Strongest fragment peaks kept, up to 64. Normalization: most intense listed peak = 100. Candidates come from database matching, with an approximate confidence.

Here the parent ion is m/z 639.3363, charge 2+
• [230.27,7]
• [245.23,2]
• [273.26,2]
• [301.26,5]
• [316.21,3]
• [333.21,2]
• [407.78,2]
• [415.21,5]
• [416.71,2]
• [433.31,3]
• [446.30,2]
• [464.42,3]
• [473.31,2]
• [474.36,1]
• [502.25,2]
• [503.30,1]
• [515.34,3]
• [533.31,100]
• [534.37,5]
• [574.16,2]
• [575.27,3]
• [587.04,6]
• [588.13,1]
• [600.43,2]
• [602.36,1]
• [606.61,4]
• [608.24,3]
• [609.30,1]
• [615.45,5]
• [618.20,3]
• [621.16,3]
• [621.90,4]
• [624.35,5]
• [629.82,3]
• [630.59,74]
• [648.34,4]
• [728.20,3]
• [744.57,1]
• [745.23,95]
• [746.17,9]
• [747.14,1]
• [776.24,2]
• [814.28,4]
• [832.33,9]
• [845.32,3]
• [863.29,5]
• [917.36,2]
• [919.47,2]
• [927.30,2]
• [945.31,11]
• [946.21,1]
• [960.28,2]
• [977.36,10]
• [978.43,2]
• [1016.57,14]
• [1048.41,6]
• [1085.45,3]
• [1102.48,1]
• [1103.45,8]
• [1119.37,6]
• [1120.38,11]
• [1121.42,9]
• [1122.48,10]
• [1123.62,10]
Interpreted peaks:
y5 533.31
y6 648.34
y8 863.29
y9 977.36
b1 301.26
b2 415.21
b3 502.25
b5 745.23
b6 832.33
b7 945.31
b8 1016.57
b9 1103.45
y5-H2O 515.34
y8-H2O 845.32
b5-NH3 728.20
b6-H2O 814.28
b9-H2O 1085.45
a1 273.26
parent-H2O^2 630.59
y5 isotope 534.37
b5 isotope 746.17
b7 isotope 946.21
y9 isotope 978.43
Peptide: [TMT6plex]-ANSQDSLASR
Probability correct: 99%
PTMs: a TMT 6/10/11-plex tag on the N-terminus
Error: +0.5 ppm
Intensity explained: 73%
Cleavages seen: 9 of 9
Protein match: Microtubule-associated protein 1S (Map1s, Q8C052)
Location: 460-469
Residues the ladder does not order: none

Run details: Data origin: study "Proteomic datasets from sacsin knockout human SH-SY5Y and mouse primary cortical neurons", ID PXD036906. Sample origin: Mus musculus. Proteins were subjected to digestion with trypsin. Fragment ions were generated by CID. Fragment m/z values are accurate only to about 0.5.